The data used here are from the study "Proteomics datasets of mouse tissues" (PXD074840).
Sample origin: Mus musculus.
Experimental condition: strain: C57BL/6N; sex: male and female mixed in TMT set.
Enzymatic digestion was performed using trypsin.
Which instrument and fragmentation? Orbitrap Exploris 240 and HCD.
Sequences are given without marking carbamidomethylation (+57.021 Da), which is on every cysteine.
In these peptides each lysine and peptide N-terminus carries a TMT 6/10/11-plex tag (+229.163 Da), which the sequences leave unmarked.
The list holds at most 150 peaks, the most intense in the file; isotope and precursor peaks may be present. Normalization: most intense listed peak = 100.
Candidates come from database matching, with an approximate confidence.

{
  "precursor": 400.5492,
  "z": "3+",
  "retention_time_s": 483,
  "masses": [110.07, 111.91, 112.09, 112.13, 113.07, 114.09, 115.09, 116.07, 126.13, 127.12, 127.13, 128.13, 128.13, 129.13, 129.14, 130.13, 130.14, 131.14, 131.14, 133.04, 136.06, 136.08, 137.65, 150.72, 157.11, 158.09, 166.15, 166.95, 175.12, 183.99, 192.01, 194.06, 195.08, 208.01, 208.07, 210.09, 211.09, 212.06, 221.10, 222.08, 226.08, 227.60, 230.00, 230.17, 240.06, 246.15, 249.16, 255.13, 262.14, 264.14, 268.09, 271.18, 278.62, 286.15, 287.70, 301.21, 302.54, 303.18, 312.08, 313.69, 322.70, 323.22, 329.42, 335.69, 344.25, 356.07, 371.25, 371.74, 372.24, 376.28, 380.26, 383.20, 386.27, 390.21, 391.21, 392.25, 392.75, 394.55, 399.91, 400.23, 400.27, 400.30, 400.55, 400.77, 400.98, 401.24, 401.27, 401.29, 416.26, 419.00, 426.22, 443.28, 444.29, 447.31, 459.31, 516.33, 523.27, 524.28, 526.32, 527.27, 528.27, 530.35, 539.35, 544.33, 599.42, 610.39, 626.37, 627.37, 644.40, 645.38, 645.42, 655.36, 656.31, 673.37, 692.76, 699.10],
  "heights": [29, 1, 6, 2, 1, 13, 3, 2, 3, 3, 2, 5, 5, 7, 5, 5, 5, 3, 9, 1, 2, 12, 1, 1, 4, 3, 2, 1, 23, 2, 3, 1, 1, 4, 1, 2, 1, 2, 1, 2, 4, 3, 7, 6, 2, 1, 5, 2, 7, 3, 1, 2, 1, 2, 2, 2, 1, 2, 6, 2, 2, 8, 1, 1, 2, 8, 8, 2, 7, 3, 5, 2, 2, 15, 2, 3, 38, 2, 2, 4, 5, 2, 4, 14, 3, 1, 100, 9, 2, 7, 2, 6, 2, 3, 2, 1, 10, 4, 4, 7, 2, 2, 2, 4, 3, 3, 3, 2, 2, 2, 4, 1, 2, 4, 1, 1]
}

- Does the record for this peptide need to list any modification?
  No modifications to list.

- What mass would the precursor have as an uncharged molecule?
  1198.626 Da = 3 × (m/z − 1.00728).

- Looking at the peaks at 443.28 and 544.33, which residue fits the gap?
  Delta = 101.05; match: threonine (T) (residue mass 101.05).

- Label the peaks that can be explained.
  110.07  Imm-H
175.12  y1
390.21  y3
131.14  reporter
372.24  b2
527.27  y4
129.13  reporter
443.28  b3
112.09  Imm-R-NH3
230.17  intact tag
128.13  reporter
129.14  reporter
130.13  reporter
128.13  reporter
130.14  reporter
400.55  precursor+++
526.32  b4-H2O
544.33  b4
673.37  b5
157.11  y1-H2O
264.14  y4++
127.12  reporter
126.13  reporter
131.14  reporter
158.09  y1-NH3
127.13  reporter
645.38  a5
394.55  precursor-H2O+++
656.31  y5
303.18  y2
391.21  y3 iso1
255.13  y4-H2O++
344.25  a2
286.15  y2-NH3
301.21  b1
444.29  b3 iso1
528.27  y4 iso1
516.33  a4
655.36  b5-H2O

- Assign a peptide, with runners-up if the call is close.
  AAATEHSQR
Match confidence: firm
Alternative assignments: n/a

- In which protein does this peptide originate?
  26S proteasome non-ATPase regulatory subunit 3 (Psmd3, P14685), residues 53 to 61.

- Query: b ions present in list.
  b1, b2, b3, b4 and b5.

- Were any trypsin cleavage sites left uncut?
  Missed cleavages: none.